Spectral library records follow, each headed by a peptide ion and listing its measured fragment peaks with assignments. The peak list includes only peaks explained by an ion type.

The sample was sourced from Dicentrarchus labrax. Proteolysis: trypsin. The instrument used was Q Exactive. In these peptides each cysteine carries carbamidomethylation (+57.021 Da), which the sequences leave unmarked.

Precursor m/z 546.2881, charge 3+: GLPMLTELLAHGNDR
143.12	100	a2
153.10	90	b2-H2O
171.11	28	b2
175.12	43	y1
183.15	29	internal LP-CO
197.13	22	internal LT-H2O
199.18	39	internal LL-CO
201.11	82	internal PM-CO
211.14	18	internal LP
215.14	21	internal LT
227.18	23	internal LL
229.10	60	internal PM
231.10	24	internal TE
299.64	18	y5++
342.18	20	internal LPM
344.18	33	internal LTE
356.22	19	internal ELL
461.21	64	y4
563.29	19	y10++
598.27	75	y5
619.83	33	y11++
669.31	96	y6
685.35	23	y12++
782.39	65	y7
895.47	29	y8
1024.51	22	y9
1125.56	26	y10
How sure: almost certain

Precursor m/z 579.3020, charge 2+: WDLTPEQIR
84.05	7	imm. E-H2O
86.10	52	imm. L/I
101.07	8	imm. Q
159.09	62	imm. W
175.12	12	y1
215.14	9	internal LT
274.12	6	a2
302.11	41	b2
321.68	8	y5++
355.16	7	internal PEQ
415.20	7	b3
416.26	10	y3
545.30	5	y4
625.33	5	y5-NH3
642.36	100	y5
743.40	28	y6
856.49	30	y7
971.51	15	y8
How sure: almost certain